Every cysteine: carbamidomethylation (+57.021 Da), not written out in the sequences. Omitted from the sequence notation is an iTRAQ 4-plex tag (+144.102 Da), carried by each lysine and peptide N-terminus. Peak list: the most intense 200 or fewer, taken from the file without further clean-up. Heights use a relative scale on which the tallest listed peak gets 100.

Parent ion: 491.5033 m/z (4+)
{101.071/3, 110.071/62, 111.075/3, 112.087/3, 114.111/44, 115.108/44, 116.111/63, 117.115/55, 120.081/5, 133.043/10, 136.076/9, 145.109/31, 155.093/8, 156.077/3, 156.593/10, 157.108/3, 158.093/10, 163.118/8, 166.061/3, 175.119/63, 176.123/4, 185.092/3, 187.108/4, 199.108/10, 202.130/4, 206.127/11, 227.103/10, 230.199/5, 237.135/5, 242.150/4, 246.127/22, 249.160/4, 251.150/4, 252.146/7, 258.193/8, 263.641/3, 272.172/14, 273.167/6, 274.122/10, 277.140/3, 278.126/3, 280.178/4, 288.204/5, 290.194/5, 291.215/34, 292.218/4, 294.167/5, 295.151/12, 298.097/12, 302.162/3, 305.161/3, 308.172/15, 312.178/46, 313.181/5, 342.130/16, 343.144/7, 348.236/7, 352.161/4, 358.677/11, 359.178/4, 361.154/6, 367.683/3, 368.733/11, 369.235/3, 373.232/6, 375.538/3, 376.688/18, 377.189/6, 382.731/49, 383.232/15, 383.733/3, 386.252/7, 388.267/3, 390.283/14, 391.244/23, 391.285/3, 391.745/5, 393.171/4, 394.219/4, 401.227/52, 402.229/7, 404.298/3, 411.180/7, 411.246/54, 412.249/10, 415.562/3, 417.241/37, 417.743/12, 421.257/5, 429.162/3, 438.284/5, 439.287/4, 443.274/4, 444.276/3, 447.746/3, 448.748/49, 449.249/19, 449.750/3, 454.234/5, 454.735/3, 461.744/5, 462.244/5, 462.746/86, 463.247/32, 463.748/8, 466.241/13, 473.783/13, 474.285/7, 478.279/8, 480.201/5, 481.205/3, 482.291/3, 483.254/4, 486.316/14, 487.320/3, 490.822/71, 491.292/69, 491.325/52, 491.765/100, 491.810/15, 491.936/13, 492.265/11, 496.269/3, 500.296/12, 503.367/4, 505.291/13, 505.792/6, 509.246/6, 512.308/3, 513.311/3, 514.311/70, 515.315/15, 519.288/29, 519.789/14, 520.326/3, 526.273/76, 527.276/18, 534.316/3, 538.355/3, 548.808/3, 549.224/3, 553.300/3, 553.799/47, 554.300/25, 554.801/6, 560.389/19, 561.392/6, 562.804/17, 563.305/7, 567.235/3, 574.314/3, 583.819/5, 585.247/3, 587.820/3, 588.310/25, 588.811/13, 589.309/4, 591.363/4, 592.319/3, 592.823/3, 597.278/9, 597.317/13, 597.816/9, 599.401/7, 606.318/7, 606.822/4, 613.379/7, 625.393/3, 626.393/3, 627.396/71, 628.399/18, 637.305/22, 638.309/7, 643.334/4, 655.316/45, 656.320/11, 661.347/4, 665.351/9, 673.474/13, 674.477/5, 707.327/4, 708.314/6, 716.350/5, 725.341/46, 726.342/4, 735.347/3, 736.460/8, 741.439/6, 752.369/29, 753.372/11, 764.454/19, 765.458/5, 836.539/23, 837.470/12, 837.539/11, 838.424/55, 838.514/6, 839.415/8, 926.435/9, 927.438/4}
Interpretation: GAQLLHCLSSPEDVHR - secure
Chemical formula: C80[13C]3H135N26[15N]O26S; Error: -1.1 ppm; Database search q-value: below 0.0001; From protein: Zona pellucida sperm-binding protein 3 receptor (Zp3r, Q60736); Protein's organism: Mus musculus; Neutral mass: 1961.984 Da
Ions assigned:
101.071  imm. Q
110.071  imm. H
111.075  imm. H 13C
112.087  imm. R-NH3
114.111  tag reporter
115.108  tag reporter
116.111  tag reporter
117.115  tag reporter
133.043  imm. C(cam)
145.109  cleaved tag
156.593  y2(2+)
157.108  y1-H2O
158.093  y1-NH3
175.119  y1
176.123  y1 13C
185.092  int SP
199.108  int PE-CO
202.130  b1
206.127  y3(2+)
227.103  int PE
237.135  int VH
242.150  int QL
246.127  int CL-CO
251.150  int LH
263.641  y4(2+)
273.167  b2
274.122  int CL
294.167  y2-H2O
295.151  y2-NH3
298.097  int HC
312.178  y2
313.181  y2 13C
342.130  int PED
343.144  int CLS-H2O
352.161  int DVH
361.154  int CLS
367.683  y6-H2O(2+)
373.232  a3
376.688  y6(2+)
377.189  y6(2+) 13C
382.731  b6(2+)
383.232  b6(2+) 13C
383.733  b6(2+) 13C2
394.219  y3-NH3
401.227  b3
402.229  b3 13C
411.180  int LHC
411.246  y3
412.249  y3 13C
429.162  int SPED
454.234  b7-NH3(2+)
454.735  b7-NH3(2+) 13C
462.746  b7(2+)
463.247  b7(2+) 13C
463.748  b7(2+) 13C2
481.205  int EDVH
486.316  a4
487.320  a4 13C
509.246  y4-NH3
514.311  b4
515.315  b4 13C
519.288  b8(2+)
519.789  b8(2+) 13C
526.273  y4
527.276  y4 13C
553.799  b9-H2O(2+)
554.300  b9-H2O(2+) 13C
554.801  b9-H2O(2+) 13C2
562.804  b9(2+)
563.305  b9(2+) 13C
597.317  b10-H2O(2+)
597.816  b10-H2O(2+) 13C
599.401  a5
606.318  b10(2+)
606.822  b10(2+) 13C
627.396  b5
628.399  b5 13C
637.305  y5-H2O
638.309  y5-H2O 13C
655.316  y5
656.320  y5 13C
716.350  y12-H2O(2+)
735.347  y6-NH3
736.460  a6
752.369  y6
753.372  y6 13C
764.454  b6
765.458  b6 13C
926.435  y8
927.438  y8 13C

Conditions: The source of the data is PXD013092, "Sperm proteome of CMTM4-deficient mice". Sample origin: Mus musculus. Sample conditions: material: sperm; itraq mix: Cmtm4 knockout and wild type. The enzyme used for digestion was trypsin. The instrument used was Q Exactive.